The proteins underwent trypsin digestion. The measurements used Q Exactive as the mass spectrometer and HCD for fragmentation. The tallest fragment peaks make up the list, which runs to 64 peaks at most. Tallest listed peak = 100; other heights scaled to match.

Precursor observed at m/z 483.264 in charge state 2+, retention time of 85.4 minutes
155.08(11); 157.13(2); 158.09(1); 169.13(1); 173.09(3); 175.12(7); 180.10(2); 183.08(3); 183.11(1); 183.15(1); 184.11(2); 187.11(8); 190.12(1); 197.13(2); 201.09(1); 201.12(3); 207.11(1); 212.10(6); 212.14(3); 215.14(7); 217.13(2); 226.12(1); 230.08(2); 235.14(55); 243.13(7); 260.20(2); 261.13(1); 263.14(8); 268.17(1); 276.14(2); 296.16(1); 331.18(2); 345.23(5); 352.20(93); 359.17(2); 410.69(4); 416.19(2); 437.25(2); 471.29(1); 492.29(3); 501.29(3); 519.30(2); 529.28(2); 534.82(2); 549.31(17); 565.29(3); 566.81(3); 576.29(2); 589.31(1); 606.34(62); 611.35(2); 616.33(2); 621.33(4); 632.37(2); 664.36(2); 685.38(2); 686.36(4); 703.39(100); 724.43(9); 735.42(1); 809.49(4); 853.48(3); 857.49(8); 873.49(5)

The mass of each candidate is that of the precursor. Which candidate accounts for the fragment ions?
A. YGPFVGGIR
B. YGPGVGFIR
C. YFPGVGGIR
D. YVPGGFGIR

Selected: D, YVPGGFGIR.

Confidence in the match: 0.99
Fragment ions: 175.12 is y1 +R; 345.23 is y3 +GI; 492.29 is y4 +F; 549.31 is y5 +G; 606.34 is y6 +G; 703.39 is y7 +P; 352.20 is y7²⁺; 263.14 is b2 +YV; 158.09 is y1-NH3; 589.31 is y6-NH3; 686.36 is y7-NH3; 235.14 is a2; 155.08 is internal PG; 169.13 is internal VP-CO; 197.13 is internal VP; 212.10 is internal PGG; 359.17 is internal PGGF; 416.19 is internal PGGFG; 529.28 is internal PGGFGI